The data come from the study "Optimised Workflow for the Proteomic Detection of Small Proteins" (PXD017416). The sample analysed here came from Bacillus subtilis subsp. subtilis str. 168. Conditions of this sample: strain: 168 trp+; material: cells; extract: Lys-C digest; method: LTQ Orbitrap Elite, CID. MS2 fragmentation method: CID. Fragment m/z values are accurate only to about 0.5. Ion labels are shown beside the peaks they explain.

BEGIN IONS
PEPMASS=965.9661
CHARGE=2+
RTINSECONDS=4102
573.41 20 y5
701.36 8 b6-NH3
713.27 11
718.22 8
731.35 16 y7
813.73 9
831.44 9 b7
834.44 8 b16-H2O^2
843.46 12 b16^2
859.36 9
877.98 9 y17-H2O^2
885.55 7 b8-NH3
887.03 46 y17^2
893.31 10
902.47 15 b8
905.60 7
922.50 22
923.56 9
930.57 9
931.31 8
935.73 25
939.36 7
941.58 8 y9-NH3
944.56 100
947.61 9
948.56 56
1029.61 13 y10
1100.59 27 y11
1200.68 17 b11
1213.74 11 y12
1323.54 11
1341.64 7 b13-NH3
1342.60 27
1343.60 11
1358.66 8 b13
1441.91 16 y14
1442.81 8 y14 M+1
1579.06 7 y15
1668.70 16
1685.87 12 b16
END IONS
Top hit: (carb)-DGHHVELAANIGTPDDVK
Assignment confidence: likely
Lower-ranked matches: none